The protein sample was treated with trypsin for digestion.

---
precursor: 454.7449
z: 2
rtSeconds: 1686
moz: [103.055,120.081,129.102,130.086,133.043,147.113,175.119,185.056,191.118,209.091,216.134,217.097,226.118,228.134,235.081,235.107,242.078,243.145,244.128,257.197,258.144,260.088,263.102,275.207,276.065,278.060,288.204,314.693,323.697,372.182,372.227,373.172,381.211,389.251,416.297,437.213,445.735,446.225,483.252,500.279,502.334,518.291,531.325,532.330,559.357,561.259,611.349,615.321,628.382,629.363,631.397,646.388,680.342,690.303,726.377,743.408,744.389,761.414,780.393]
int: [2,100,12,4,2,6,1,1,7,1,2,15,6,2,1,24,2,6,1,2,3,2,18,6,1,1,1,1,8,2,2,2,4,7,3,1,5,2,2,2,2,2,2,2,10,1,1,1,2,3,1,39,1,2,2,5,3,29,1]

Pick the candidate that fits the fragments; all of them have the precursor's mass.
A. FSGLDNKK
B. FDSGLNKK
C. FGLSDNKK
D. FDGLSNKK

Pick B, FDSGLNKK. Match counts for b and y ions: 6 for A, 10 for B, 5 for C and 8 for D.

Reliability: secure, 99%
Annotated peaks: y1 +K (147.11), y2 +K (275.21), y3 +N (389.25), y4 +L (502.33), y5 +G (559.36), y6 +S (646.39), y6^2 (323.70), y7 +D (761.41), y7^2 (381.21), b2 +FD (263.10), y1-H2O (129.10), y1-NH3 (130.09), y2-H2O (257.20), y3-NH3 (372.23), y6-H2O (628.38), y6-NH3 (629.36), y6-H2O^2 (314.69), y7-H2O (743.41), y7-NH3 (744.39), a2 (235.11), p-H2O^2 (445.74), int(LN) (228.13), int(DSG-H2O) (242.08), int(NK) (243.15), int(SGL) (258.14), int(DSG) (260.09), int(DSGL) (373.17), imm F (120.08)